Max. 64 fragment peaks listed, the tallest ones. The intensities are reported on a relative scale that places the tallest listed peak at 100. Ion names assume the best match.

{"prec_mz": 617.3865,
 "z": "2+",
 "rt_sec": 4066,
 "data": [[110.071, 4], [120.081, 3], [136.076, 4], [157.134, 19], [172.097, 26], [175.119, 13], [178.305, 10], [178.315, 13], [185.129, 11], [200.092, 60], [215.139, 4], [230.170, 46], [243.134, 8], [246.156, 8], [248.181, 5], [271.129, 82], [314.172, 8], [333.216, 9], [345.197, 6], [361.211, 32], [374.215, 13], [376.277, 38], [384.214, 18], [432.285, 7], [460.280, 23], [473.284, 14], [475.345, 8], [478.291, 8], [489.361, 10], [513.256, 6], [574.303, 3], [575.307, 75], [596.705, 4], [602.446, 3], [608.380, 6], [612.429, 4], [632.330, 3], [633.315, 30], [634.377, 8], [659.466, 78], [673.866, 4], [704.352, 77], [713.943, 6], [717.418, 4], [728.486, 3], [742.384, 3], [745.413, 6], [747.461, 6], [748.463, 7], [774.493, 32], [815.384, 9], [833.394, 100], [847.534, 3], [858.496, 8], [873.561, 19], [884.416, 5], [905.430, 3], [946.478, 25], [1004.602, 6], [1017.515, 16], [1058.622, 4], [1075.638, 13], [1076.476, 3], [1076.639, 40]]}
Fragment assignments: 376.277: y1, 489.361: y2, 602.446: y3, 659.466: y4, 774.493: y5, 873.561: y6, 361.211: b1, 460.280: b2, 575.307: b3, 632.330: b4, 745.413: b5, 858.496: b6, 333.216: a1, 432.285: a2, 717.418: a5, 608.380: precursor-H2O 2+, 230.170: tag ion
Best match: (tmt)-MVDGLLK(tmt) - low; (tmt)-VMDGLLK(tmt) - very low
Precursor neutral mass: 1232.758 Da

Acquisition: The sample comes from Arabidopsis thaliana. Conditions of this sample: strain: Col-4; material: seedlings; genotype: wild type; medium: half-strength Murashige and Skoog, 1% sucrose, agar; fraction: 5. The peptides result from digestion with trypsin. Instrument used: Orbitrap Fusion Lumos. Fragmentation used: HCD.